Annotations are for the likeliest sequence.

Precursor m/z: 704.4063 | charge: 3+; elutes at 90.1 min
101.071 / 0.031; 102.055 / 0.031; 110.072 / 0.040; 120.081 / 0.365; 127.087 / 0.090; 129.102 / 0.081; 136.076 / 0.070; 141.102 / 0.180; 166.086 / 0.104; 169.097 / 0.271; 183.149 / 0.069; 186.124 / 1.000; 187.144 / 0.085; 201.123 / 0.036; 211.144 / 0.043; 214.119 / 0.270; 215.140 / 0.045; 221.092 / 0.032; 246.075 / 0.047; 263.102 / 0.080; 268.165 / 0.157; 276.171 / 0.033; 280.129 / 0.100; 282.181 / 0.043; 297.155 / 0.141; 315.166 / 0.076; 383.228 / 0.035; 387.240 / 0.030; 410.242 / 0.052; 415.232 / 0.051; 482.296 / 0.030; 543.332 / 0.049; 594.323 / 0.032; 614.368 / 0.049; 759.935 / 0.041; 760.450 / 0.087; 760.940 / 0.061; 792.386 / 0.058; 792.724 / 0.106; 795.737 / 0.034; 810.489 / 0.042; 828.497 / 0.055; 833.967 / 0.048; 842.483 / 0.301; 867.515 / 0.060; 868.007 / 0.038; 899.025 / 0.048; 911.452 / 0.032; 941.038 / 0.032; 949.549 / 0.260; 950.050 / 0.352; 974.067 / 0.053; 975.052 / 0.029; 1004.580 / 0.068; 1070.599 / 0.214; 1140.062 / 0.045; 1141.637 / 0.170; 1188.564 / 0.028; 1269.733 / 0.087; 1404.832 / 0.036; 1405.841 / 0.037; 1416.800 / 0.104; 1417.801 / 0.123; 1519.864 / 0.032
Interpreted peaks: 166.086 y1 +F; 280.129 y2 +N; 1070.599 y9; 1141.637 y10 +A; 1269.733 y11 +K; 1416.800 y12 +F; 899.025 y16(2+); 949.549 y17(2+) +T; 214.119 b2 +NV; 315.166 b3 +T; 842.483 b8; 263.102 y2-NH3; 833.967 y15-NH3(2+); 941.038 y17-NH3(2+); 297.155 b3-H2O; 410.242 b4-H2O; 186.124 a2; 141.102 int PA-CO; 169.097 int PA; 183.149 int LP-CO; 187.144 int TL-CO; 201.123 int VT; 211.144 int LP; 215.140 int TL; 268.165 int PAV; 276.171 int FK; 282.181 int LPA; 383.228 int TLPA; 415.232 int PAVF; 543.332 int PAVFK; 614.368 int PAVFKA; 120.081 F immonium; 950.050 y17(2+) 13C; 1417.801 y12 13C
Peptide call: NVTLPAVFKAPIRPDIVNF (confidence 0.90)
Modifications: none | Monoisotopic mass: 2110.1939 Da | Intensity explained: 78% | Bonds covered: 8 of 18 | Source protein: Large ribosomal subunit protein uL4 (RPL4, P36578) | Position in protein: 21-39 | Taxon: Homo sapiens | Measured neutral mass: 2110.197 Da | Order not shown by the fragments: N1-V2, L4-V7, P11-V17

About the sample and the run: Origin (species): Homo sapiens. The sample: extract: whole proteome; method: triplex SILAC (light/medium/heavy), basic reversed-phase fractionation, Q Exactive; silac mix: light lenalidomide 1 uM, medium lenalidomide 10 uM, heavy DMSO; fraction: 04. Fragmentation: HCD.